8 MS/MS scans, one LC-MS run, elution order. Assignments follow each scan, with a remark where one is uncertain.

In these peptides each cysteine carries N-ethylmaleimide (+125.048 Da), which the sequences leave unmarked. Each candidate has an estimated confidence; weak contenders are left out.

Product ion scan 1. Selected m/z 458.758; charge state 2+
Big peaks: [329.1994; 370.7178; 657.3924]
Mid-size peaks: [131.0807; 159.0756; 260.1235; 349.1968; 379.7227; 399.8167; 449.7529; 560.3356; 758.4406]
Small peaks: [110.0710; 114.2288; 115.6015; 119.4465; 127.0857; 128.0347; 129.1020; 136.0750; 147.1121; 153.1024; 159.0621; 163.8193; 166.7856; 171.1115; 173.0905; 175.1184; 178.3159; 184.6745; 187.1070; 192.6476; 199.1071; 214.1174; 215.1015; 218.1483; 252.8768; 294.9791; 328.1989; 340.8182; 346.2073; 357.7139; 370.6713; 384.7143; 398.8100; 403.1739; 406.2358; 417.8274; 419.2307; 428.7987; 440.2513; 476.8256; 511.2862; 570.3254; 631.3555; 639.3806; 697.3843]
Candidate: SATPTIQAK (confidence 90%)
Modified residues: none
Elemental formula: C39H69N11O14
Explained intensity: 72%
Cleavages seen: 6 of 8
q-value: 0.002
Annotation: 147.1121 is y1, 218.1483 is y2, 346.2073 is y3, 560.3356 is y5, 657.3924 is y6, 329.1994 is y6^2+, 758.4406 is y7, 379.7227 is y7^2+, 159.0756 is b2, 260.1235 is b3, 129.1020 is y1-18, 328.1989 is y3-18, 639.3806 is y6-18, 370.7178 is y7-18^2+, 406.2358 is y8-18^2+, 131.0807 is a2, 449.7529 is parent-18^2+, 171.1115 is TP-28 internal, 173.0905 is AT internal, 199.1071 is TP internal, 440.2513 is PTIQ internal, 511.2862 is PTIQA internal

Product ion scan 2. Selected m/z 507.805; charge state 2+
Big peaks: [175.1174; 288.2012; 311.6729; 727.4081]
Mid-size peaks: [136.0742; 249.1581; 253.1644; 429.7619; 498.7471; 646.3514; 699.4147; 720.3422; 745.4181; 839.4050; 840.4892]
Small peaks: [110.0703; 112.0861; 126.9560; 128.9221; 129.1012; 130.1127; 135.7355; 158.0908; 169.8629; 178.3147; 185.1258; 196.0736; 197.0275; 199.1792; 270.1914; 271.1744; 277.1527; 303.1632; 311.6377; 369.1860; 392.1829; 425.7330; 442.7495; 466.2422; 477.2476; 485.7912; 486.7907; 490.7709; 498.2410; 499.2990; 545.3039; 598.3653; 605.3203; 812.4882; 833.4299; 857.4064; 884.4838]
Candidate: LRVTGAEIR (confidence 95%)
Modified residues: none
Elemental formula: C43H79N15O13
Explained intensity: 53%
Cleavages seen: 6 of 8
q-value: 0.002
Annotation: 175.1174 is y1, 288.2012 is y2, 545.3039 is y5, 646.3514 is y6, 745.4181 is y7, 270.1914 is b2, 598.3653 is b6, 727.4081 is b7, 840.4892 is b8, 158.0908 is y1-17, 271.1744 is y2-17, 884.4838 is y8-17, 442.7495 is y8-17^2+, 253.1644 is b2-17, 699.4147 is a7, 499.2990 is parent-17^2+, 112.0861 is Imm-R-17

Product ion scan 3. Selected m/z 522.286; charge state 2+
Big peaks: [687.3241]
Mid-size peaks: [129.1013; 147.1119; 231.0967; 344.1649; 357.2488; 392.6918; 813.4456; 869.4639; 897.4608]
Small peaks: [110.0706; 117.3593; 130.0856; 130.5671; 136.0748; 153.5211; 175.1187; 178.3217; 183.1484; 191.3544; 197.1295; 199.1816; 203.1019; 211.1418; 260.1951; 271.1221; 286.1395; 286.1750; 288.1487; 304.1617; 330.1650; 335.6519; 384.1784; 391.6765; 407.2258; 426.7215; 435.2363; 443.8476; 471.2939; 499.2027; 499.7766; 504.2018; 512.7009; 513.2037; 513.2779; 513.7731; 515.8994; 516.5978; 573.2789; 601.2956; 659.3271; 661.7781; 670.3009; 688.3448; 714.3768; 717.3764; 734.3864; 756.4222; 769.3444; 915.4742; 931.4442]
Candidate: MRVGENPLK (confidence 90%)
Modified residues: none
Elemental formula: C44H78N14O13S
Explained intensity: 66%
Cleavages seen: 5 of 8
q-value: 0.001
Annotation: 147.1119 is y1, 260.1951 is y2, 357.2488 is y3, 471.2939 is y4, 756.4222 is y7, 288.1487 is b2, 573.2789 is b5, 687.3241 is b6, 344.1649 is b6^2+, 392.6918 is b7^2+, 897.4608 is b8, 129.1013 is y1-18, 130.0856 is y1-17, 271.1221 is b2-17, 670.3009 is b6-17, 335.6519 is b6-17^2+, 384.1784 is b7-17^2+, 659.3271 is a6, 869.4639 is a8, 513.2779 is parent-18^2+, 513.7731 is parent-17^2+, 183.1484 is PL-28 internal, 211.1418 is PL internal, 286.1395 is VGE internal

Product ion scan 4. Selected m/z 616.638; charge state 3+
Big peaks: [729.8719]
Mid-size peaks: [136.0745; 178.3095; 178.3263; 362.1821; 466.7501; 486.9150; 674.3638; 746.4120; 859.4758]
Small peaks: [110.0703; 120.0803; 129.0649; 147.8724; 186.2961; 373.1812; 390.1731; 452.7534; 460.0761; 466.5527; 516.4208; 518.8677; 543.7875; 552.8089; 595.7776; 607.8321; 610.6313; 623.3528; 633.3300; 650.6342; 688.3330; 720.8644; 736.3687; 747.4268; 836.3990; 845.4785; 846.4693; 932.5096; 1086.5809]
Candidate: AGGGFPSTSPAHASPPAGPGK (confidence 60%)
Annotation: 623.3528 is y7, 1086.5809 is y12, 543.7875 is y12^2+, 729.8719 is y16^2+, 129.0649 is b2, 390.1731 is b5, 720.8644 is y16-18^2+, 362.1821 is a5, 610.6313 is parent-18^3+, 110.0703 is Imm-H, 120.0803 is Imm-F

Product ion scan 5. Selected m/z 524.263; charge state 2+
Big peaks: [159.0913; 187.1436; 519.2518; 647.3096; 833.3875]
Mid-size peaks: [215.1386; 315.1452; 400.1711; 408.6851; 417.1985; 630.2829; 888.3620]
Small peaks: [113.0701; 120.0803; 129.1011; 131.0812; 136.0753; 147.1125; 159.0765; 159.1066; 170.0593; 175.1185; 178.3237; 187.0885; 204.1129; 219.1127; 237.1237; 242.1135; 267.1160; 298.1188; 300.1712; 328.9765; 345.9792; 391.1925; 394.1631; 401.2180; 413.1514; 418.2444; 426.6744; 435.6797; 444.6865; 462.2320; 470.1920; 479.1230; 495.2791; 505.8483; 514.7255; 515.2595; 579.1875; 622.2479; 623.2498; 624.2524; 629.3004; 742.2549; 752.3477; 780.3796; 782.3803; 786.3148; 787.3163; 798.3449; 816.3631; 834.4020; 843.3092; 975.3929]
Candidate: TLWQGASER (confidence 95%)
Modified residues: none
Elemental formula: C45H70N14O15
Explained intensity: 70%
Cleavages seen: 6 of 8
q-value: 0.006
Annotation: 175.1185 is y1, 391.1925 is y3, 462.2320 is y4, 519.2518 is y5, 647.3096 is y6, 833.3875 is y7, 417.1985 is y7^2+, 215.1386 is b2, 401.2180 is b3, 629.3004 is y6-18, 630.2829 is y6-17, 816.3631 is y7-17, 408.6851 is y7-17^2+, 187.1436 is a2, 515.2595 is parent-18^2+, 131.0812 is AS-28 internal, 159.0765 is AS internal, 300.1712 is LW internal, 315.1452 is WQ internal, 159.0913 is Imm-W

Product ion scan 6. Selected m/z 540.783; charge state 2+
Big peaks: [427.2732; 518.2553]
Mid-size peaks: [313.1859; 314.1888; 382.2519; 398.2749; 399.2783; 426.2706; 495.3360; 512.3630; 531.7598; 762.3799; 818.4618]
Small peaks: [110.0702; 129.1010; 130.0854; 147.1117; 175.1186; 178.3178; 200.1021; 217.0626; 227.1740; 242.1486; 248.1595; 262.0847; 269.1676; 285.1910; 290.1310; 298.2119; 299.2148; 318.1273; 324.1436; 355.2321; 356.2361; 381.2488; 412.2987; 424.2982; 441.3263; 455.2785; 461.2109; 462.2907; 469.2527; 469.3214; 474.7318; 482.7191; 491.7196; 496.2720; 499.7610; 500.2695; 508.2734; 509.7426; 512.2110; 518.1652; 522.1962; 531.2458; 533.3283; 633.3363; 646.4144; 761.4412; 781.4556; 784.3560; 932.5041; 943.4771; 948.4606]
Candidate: no confident match
A peptide near this m/z would explain some peaks: M(+15.99)NGDLATLTK/2 at m/z 540.27, with 147.1117 is y1, 248.1595 is y2, 262.0847 is b2, 462.2907 is y4, 533.3283 is y5, 646.4144 is y6, 761.4412 is y7, 818.4618 is y8, 932.5041 is y9

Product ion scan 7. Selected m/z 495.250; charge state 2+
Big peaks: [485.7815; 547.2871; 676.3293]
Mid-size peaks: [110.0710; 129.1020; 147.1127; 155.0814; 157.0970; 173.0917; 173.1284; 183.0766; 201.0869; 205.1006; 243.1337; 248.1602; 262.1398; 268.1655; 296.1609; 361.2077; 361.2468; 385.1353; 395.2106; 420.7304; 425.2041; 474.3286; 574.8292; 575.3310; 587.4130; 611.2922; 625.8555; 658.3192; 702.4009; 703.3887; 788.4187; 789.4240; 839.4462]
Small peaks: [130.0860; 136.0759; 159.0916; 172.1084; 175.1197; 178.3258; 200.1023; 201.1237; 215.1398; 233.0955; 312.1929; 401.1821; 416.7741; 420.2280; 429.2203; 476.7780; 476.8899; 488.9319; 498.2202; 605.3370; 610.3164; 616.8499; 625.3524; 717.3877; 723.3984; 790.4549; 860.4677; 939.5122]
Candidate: EAIEWVDK (confidence 99%)
Modified residues: none
Elemental formula: C45H68N10O15
Explained intensity: 40%
Cleavages seen: 6 of 7
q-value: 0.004
Annotation: 147.1127 is y1, 262.1398 is y2, 361.2077 is y3, 547.2871 is y4, 676.3293 is y5, 395.2106 is y6^2+, 201.0869 is b2, 129.1020 is y1-18, 130.0860 is y1-17, 658.3192 is y5-18, 183.0766 is b2-18, 296.1609 is b3-18, 425.2041 is b4-18, 173.0917 is a2, 215.1398 is IE-28 internal, 243.1337 is IE internal, 401.1821 is WVD internal, 159.0916 is Imm-W

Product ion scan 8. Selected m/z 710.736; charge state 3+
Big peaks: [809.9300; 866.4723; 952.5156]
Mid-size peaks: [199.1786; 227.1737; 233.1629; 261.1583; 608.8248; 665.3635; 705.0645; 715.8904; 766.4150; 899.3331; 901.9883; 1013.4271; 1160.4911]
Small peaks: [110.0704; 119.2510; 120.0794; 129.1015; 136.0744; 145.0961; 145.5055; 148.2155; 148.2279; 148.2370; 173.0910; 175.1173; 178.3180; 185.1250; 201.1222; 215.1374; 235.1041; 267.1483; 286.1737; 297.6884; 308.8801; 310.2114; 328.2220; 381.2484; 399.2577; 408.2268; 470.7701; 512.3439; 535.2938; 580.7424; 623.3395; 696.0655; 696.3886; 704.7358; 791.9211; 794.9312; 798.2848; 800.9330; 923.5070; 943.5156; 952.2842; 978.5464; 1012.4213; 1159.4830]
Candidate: LITAISTTIFEPSARPASVR (confidence 99%)
Modified residues: none
Elemental formula: C95H160N26O29
Explained intensity: 80%
Cleavages seen: 11 of 19
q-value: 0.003
Annotation: 175.1173 is y1, 470.7701 is y9^2+, 535.2938 is y10^2+, 608.8248 is y11^2+, 665.3635 is y12^2+, 715.8904 is y13^2+, 766.4150 is y14^2+, 809.9300 is y15^2+, 866.4723 is y16^2+, 901.9883 is y17^2+, 952.5156 is y18^2+, 227.1737 is b2, 328.2220 is b3, 399.2577 is b4, 512.3439 is b5, 978.5464 is b19^2+, 923.5070 is y9-17, 800.9330 is y15-18^2+, 943.5156 is y18-18^2+, 310.2114 is b3-18, 381.2484 is b4-18, 199.1786 is a2, 704.7358 is parent-18^3+, 705.0645 is parent-17^3+, 145.0961 is TA-28 internal, 173.0910 is TA internal, 201.1222 is IS internal, 215.1374 is IT internal, 233.1629 is IF-28 internal, 261.1583 is IF internal, 286.1737 is ITA internal, 120.0794 is Imm-F

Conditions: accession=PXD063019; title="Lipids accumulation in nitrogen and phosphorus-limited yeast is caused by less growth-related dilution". Organisms in this study: Yarrowia lipolytica and Rhodotorula toruloides. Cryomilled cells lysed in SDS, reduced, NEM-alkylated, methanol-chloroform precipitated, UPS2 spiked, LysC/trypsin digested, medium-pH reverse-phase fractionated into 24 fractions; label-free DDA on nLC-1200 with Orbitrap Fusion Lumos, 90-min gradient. Sample conditions: strain: IFO0880; material: cells; method: label-free data-dependent acquisition, Orbitrap Fusion Lumos. Protease: trypsin. The fragments were produced by HCD.